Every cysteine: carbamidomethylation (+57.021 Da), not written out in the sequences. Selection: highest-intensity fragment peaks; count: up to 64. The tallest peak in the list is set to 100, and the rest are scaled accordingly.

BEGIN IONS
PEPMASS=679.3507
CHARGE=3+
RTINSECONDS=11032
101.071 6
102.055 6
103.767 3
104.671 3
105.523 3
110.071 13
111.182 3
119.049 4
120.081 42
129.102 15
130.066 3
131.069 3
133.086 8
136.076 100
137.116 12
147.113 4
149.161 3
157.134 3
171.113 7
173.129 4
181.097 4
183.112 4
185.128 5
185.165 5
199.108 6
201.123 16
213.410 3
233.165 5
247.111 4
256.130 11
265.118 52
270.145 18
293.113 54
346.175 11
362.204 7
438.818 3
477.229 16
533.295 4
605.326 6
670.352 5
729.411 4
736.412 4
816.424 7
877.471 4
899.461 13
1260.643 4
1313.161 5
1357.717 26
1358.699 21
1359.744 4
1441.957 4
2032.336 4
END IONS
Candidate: YEISSVPTFLFFKN[+0.9840]SQK
Posterior probability: 0.95
Mods: deamidation on N14; Monoisotopic mass: 2035.0302 Da; Precursor error: +0.0 ppm; Share of listed intensity explained: 69%; Precursor neutral mass: 2035.030 Da; Order taken from the database: Y1-E2, I3-V6, P7-L10, S15-Q16
Fragment ions: immonium Q = 101.071, immonium E = 102.055, immonium F = 120.081, y_1-H2O = 129.102, immonium Y = 136.076, y_1 = 147.113, internal-PT-CO = 171.113, internal-IS-CO = 173.129, internal-PT-H2O = 181.097, internal-IS-H2O = 183.112, internal-PT = 199.108, internal-IS = 201.123, a_2 = 265.118, b_2 = 293.113, internal-PTF = 346.175, y_3 = 362.204, y_4 = 477.229, y_5 = 605.326, y_11-H2O++ = 670.352, y_7 = 899.461, y_11 = 1357.717

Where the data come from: The sample comes from Homo sapiens. Recorded for this sample: material: formalin-fixed paraffin-embedded tumor tissue; clinical group: diffuse large B-cell lymphoma; mixed: patient tumor and super-SILAC cell line standard; extract: tryptic peptides, strong anion exchange fractionation. The sample was digested using trypsin. The experiment used HCD for fragmentation.